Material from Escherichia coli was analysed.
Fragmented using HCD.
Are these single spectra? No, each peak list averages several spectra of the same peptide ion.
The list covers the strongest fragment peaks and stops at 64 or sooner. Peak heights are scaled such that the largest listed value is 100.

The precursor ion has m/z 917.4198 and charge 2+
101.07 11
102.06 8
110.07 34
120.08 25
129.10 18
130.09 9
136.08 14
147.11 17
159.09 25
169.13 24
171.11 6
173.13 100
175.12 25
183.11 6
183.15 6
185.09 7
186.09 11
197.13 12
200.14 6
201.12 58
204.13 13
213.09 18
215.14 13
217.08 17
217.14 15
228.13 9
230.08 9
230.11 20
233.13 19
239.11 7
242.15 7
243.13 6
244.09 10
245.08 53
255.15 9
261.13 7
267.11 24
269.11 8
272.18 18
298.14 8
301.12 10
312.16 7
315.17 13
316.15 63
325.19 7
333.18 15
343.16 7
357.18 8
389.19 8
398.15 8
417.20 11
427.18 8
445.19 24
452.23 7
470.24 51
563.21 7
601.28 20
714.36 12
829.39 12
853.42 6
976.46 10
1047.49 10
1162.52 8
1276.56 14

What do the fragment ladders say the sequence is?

For precursor m/z 917.4198 and charge 2+: neutral mass 1832.825 Da.

y ladder, read from the C-terminal end, beginning with water plus a proton (19.018):
y1 147.11: +128.09 = K
y2 204.13: +57.02 = G
y3 333.18: +129.05 = E
y4 470.24: +137.06 = H
y5 601.28: +131.04 = M
y6 714.36: +113.08 = L/I
y7 829.39: +115.03 = D
y8 976.46: +147.07 = F
y9 1047.49: +71.03 = A
y10 1162.52: +115.03 = D
y11 1276.56: +114.04 = N
Taking the last y ion from MH+ leaves 557.27 = a gap, left open

b ions in order from the N-terminus, measured from a proton (1.007):
b2 201.12: +200.11 = a gap consistent with L/I + S, or T + V
b3 316.15: +115.03 = D
b4 445.19: +129.04 = E

Between the cleavages of b 445.19 and y 1276.56, by the precursor mass: 113.09 = L/I

These singly charged ions give only part of the sequence: [200.11]DELNDAFDLMHEGK. I and L are not distinguished.

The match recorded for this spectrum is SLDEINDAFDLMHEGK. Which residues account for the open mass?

SL accounts for the 200.11 gap (calc. 200.116).
Calculated mass 1832.825 Da; observed 1832.825 Da.

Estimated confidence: 99%
Fragment assignments:
  102.06 Imm-E
  110.07 Imm-H
  120.08 Imm-F
  129.10 y1-H2O
  130.09 y1-NH3
  147.11 y1
  173.13 a2
  183.11 b2-H2O
  200.14 internal-IN-CO
  201.12 b2
  204.13 y2
  215.14 internal-EI-CO
  217.08 internal-DE-CO
  228.13 internal-IN
  230.08 internal-ND
  239.11 internal-HE-CO
  243.13 internal-EI
  245.08 internal-DE
  267.11 internal-HE
  269.11 internal-MH
  298.14 b3-H2O
  301.12 internal-NDA
  315.17 y3-H2O
  316.15 b3
  333.18 y3
  343.16 internal-IND
  357.18 internal-EIN
  398.15 internal-MHE
  417.20 a4
  427.18 b4-H2O
  445.19 b4
  452.23 y4-H2O
  470.24 y4
  601.28 y5
  714.36 y6
  829.39 y7
  976.46 y8
  1047.49 y9
  1162.52 y10
  1276.56 y11